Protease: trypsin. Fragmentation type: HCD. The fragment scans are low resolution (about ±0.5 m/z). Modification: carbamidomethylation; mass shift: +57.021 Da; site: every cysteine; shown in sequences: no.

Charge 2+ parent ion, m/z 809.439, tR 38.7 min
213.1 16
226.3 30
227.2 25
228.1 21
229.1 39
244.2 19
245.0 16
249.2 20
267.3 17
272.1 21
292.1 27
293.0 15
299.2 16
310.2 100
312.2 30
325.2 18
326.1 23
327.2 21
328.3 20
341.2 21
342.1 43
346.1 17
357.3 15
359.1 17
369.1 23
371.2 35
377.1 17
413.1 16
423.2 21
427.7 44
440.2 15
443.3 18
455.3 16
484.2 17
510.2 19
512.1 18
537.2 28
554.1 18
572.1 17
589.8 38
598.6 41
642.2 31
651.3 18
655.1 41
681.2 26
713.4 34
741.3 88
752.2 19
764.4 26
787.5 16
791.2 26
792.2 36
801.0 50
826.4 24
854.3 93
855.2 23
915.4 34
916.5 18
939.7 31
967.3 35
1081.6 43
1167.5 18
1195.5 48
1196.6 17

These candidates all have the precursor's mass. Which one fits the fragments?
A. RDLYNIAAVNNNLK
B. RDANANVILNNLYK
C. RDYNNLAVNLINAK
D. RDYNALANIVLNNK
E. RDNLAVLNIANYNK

Candidate B: RDANANVILNNLYK. Ion matches (b and y): 1 for A, 17 for B, 1 for C, 2 for D and 1 for E.

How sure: 99%
Ion assignments: 310.2: y2+ +YK, 423.2: y3+ +L, 537.2: y4+ +N, 651.3: y5+ +N, 764.4: y6+ +L, 272.1: b2+ +RD, 642.2: b6+, 741.3: b7+ +V, 371.2: b7++, 854.3: b8+ +I, 427.7: b8++, 967.3: b9+ +L, 1081.6: b10+ +N, 1195.5: b11+ +N, 655.1: b12++ +L, 292.1: y2-H2O+, 325.2: b3-H2O+, 326.1: b3-NH3+, 440.2: b4-NH3+, 510.2: b5-H2O+, 244.2: a2+, 855.2: b8+ 13C, 1196.6: b11+ 13C